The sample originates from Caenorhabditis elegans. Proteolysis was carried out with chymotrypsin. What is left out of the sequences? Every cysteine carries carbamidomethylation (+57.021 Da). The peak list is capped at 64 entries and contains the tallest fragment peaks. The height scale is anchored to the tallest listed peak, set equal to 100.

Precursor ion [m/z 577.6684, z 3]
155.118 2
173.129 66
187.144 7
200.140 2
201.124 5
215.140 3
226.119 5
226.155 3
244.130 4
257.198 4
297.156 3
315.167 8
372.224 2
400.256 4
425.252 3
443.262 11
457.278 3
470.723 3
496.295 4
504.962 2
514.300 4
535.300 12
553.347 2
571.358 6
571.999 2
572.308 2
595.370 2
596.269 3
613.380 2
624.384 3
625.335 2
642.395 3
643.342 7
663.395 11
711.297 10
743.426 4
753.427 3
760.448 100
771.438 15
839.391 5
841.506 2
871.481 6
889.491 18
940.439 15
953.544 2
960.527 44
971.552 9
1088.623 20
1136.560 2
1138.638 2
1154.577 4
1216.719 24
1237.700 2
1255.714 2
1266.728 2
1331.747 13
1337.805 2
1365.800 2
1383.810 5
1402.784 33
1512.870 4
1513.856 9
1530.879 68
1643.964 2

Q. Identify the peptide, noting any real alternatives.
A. SIKADKKAEPKNRVF - 0.99

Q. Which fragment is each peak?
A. 173.129 is a2 | 200.140 is internal-KA | 201.124 is b2 | 226.155 is internal-PK | 244.130 is internal-DK | 257.198 is internal-KK | 315.167 is internal-KAD | 372.224 is internal-DKK | 400.256 is b4 | 443.262 is internal-KADK | 457.278 is internal-KKAE | 535.300 is y4 | 571.999 is precursor-NH3^3 | 595.370 is internal-PKNRV | 663.395 is y5 | 743.426 is y6-NH3 | 760.448 is y6 | 871.481 is y7-H2O | 889.491 is y7 | 953.544 is b9-H2O | 960.527 is y8 | 971.552 is b9 | 1088.623 is y9 | 1216.719 is y10 | 1331.747 is y11 | 1402.784 is y12 | 1512.870 is y13-H2O | 1513.856 is y13-NH3 | 1530.879 is y13 | 1643.964 is y14

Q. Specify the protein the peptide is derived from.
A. NADH-cytochrome b5 reductase (hpo-19, O16521), residues 166 to 180.

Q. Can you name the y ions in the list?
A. y4, y5, y6, y7, y8, y9, y10, y11, y12, y13 and y14.